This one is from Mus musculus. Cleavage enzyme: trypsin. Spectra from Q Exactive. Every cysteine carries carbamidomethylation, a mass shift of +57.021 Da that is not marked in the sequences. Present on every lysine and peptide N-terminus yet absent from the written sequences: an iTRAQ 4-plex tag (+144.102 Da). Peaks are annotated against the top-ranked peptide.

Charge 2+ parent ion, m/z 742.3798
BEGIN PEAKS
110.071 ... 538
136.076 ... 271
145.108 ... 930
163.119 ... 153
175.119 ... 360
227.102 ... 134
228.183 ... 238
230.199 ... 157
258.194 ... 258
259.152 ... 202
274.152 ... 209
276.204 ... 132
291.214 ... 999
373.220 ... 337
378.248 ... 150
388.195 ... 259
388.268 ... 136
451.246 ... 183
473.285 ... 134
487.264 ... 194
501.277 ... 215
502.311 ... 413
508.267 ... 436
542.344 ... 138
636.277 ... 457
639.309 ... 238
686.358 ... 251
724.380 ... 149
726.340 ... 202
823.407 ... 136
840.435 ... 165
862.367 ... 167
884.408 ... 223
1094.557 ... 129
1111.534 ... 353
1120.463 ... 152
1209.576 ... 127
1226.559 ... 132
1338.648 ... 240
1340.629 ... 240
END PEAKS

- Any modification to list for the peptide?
  Yes; deamidation on N2.

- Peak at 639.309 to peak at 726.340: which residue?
  Subtraction gives 87.031, which matches the residue mass of serine (S) (87.032).

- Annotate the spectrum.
  291.214 (y1 +K); 451.246 (y2 +C); 508.267 (y3 +G); 639.309 (y4 +M); 726.340 (y5 +S); 884.408 (y7 +GT); 1111.534 (y10 +GGL); 1226.559 (y11 +N(deam)); 258.194 (b1 +L); 373.220 (b2 +N(deam)); 487.264 (b4 +GG); 230.199 (a1); 145.108 (intact tag)

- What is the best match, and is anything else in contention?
  LN(deam)GGLGTSMGCK (confidence 99%)

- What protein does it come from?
  UTP--glucose-1-phosphate uridylyltransferase (Ugp2, Q91ZJ5), residues 113 to 124.

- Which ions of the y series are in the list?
  y1, y2, y3, y4, y5, y7, y10 and y11.

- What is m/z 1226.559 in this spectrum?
  The peak at m/z 1226.559 comes from y11, that is, the last 11 residues (NGGLGTSMGCK), charge 1+.